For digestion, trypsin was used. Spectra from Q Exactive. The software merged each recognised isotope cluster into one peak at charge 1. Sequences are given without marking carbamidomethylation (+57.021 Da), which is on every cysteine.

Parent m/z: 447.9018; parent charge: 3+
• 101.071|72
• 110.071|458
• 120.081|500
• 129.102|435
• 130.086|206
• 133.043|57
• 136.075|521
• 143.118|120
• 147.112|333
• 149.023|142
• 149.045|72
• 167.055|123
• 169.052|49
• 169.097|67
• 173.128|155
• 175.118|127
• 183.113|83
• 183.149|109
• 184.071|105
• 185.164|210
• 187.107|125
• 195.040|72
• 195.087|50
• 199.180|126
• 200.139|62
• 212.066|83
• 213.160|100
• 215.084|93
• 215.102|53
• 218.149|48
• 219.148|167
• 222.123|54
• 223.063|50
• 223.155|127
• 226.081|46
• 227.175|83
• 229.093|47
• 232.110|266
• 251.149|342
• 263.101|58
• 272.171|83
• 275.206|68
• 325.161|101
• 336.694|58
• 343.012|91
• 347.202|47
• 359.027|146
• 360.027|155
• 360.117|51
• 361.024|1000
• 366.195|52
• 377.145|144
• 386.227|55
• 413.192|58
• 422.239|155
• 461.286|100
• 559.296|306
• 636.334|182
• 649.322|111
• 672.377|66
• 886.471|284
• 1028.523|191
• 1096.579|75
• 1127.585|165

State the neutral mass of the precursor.
1340.684 Da [(m/z − 1.00728) × 3].

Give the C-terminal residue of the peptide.
K (lysine).

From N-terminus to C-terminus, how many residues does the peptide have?
The peptide is 12 residues long.

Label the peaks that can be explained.
101.071 (immonium Q) | 110.071 (immonium H) | 120.081 (immonium F) | 129.102 (y1-H2O) | 130.086 (y1-NH3) | 147.112 (y1) | 183.113 (y3^2) | 200.139 (y2-H2O) | 212.066 (b2-NH3) | 218.149 (y2) | 229.093 (b2) | 336.694 (y6^2) | 386.227 (y7^2) | 413.192 (internal HGFA) | 422.239 (y4) | 559.296 (y5) | 672.377 (y6) | 886.471 (y8) | 1096.579 (y10-NH3)

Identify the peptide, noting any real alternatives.
- NNQVDVIHGFAK, probability 0.99

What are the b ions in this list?
b2.

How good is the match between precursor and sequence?
Compared with the calculated m/z (447.9018), the error amounts to -0.1 ppm.

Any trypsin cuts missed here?
Missed cleavages: none.